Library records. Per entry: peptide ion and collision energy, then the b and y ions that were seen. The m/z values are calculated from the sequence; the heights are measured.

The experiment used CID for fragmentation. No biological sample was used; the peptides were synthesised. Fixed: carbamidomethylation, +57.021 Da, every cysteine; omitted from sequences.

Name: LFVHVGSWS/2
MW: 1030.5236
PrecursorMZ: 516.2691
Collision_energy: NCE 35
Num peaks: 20
249.147 30 b4 2+
261.160 290 b2
292.129 130 y2
336.659 10 y6 2+
360.228 70 b3
370.708 30 b7 2+
379.161 30 y3
386.193 30 y7 2+
436.183 80 y4
459.727 160 y8 2+
463.748 629 b8 2+
497.287 549 b4
535.251 130 y5
596.355 230 b5
653.377 160 b6
672.310 190 y6
740.409 390 b7
771.378 999 y7
918.447 120 y8
926.488 400 b8

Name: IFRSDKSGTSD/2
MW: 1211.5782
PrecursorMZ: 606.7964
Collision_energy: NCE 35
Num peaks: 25
221.077 146 y2
261.160 85 b2
322.124 49 y3
355.154 12 y7 2+
374.211 85 b6 2+
379.146 37 y4
398.670 24 y8 2+
417.261 414 b3
446.238 110 b8 2+
466.178 219 y5
476.720 134 y9 2+
496.762 426 b9 2+
504.293 134 b4
540.278 585 b10 2+
550.254 378 y10 2+
594.273 256 y6
619.320 999 b5
709.300 85 y7
747.415 914 b6
796.332 268 y8
834.447 305 b7
891.468 329 b8
952.433 158 y9
992.516 85 b9
1099.501 49 y10

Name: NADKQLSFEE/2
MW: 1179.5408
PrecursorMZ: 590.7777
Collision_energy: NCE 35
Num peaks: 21
186.087 75 b2
277.103 354 y2
301.114 43 b3
379.196 11 b7 2+
424.171 290 y3
429.209 75 b4
440.724 43 y7 2+
452.730 118 b8 2+
498.238 86 y8 2+
511.203 677 y4
517.251 838 b9 2+
533.756 204 y9 2+
557.268 150 b5
624.288 129 y5
670.352 999 b6
752.346 97 y6
757.384 548 b7
880.441 140 y7
904.452 698 b8
995.468 398 y8
1033.495 408 b9

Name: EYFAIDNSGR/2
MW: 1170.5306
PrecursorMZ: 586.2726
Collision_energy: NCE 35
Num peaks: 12
232.140 20 y2
293.113 70 b2
319.172 60 y3
433.215 110 y4
440.182 240 b3
511.219 90 b4
548.242 999 y5
624.303 120 b5
661.326 440 y6
732.363 290 y7
739.330 30 b6
879.432 200 y8

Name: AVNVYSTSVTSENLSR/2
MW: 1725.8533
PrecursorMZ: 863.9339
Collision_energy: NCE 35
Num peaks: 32
262.151 40 y2
285.156 90 b3
375.235 60 y3
384.224 200 b4
453.238 30 y8 2+
489.278 180 y4
547.287 190 b5
590.794 30 y11 2+
618.321 160 y5
634.320 160 b6
672.326 130 y12 2+
705.353 420 y6
721.860 30 y13 2+
735.367 160 b7
778.881 300 y14 2+
806.400 999 y7
822.399 160 b8
828.415 50 y15 2+
905.469 380 y8
921.468 140 b9
992.501 629 y9
1022.515 180 b10
1093.548 739 y10
1109.547 40 b11
1180.580 809 y11
1238.590 60 b12
1343.644 679 y12
1352.633 50 b13
1442.712 70 y13
1465.717 100 b14
1552.749 60 b15
1556.755 10 y14

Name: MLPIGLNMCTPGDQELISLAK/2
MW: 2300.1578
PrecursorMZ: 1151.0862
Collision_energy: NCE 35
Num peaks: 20
418.266 40 y4
512.290 10 b5
531.350 10 y5
625.374 30 b6
870.458 40 b8
901.535 30 y8
923.956 20 y17 2+
1029.024 999 y19 2+
1030.488 180 b9
1073.584 20 y10
1131.536 80 b10
1170.636 250 y11
1271.684 90 y12
1400.637 20 b13
1431.715 90 y13
1562.755 60 y14
1657.738 10 b15
1676.798 60 y15
1846.904 30 y17
1883.906 30 b17

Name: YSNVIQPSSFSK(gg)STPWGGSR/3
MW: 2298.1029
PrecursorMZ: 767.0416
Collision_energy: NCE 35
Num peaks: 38
251.103 30 b2
319.172 20 y3
330.167 60 y6 2+
365.146 120 b3
376.194 40 y4
380.690 10 y7 2+
464.214 290 b4
545.275 40 y9 2+
562.273 40 y5
577.298 240 b5
588.791 30 y10 2+
659.326 689 y6
662.326 40 y11 2+
705.357 360 b6
726.859 40 b12 2+
749.358 230 y13 2+
760.374 50 y7
797.884 999 y14 2+
802.409 40 b7
820.899 60 b14 2+
847.406 150 y8
861.913 579 y15 2+
869.426 10 b15 2+
889.441 30 b8
918.455 869 y16 2+
962.465 30 b16 2+
967.990 130 y17 2+
976.473 20 b9
990.976 20 b17 2+
1019.487 40 b18 2+
1025.011 160 y18 2+
1063.003 20 b19 2+
1068.527 90 y19 2+
1089.544 20 y9
1123.542 20 b10
1176.576 20 y10
1594.761 30 y14
1640.792 10 b14

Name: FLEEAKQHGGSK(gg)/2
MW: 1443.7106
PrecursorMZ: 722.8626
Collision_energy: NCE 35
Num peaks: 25
261.156 519 y1
348.188 390 y2
359.692 20 b6 2+
390.202 180 b3
405.209 190 y3
428.225 60 y7 2+
462.231 709 y4
463.744 150 y8 2+
519.245 360 b4
520.762 60 b9 2+
528.265 220 y9 2+
549.272 30 b10 2+
590.282 300 b5
592.788 969 b11 2+
599.290 619 y5
649.328 420 y11 2+
727.348 20 y6
846.436 350 b7
855.443 639 y7
926.480 749 y8
983.495 999 b8
1040.516 240 b9
1055.523 440 y9
1097.537 210 b10
1184.569 689 b11

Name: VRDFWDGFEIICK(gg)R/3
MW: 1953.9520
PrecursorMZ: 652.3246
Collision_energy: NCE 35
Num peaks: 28
256.177 10 b2
289.147 20 y3 2+
345.689 90 y4 2+
402.231 80 y5 2+
417.257 100 y2
438.704 10 b7 2+
466.753 30 y6 2+
512.238 100 b8 2+
518.272 30 b4
540.287 40 y7 2+
568.798 80 y8 2+
577.287 999 y3
626.311 20 y9 2+
633.301 360 b10 2+
690.372 729 y4
704.352 60 b5
769.858 10 b12 2+
803.456 280 y5
819.378 140 b6
850.398 20 y12 2+
876.400 100 b7
890.927 30 b13 2+
932.498 130 y6
1023.468 100 b8
1079.567 20 y7
1152.511 200 b9
1265.595 100 b10
1378.679 10 b11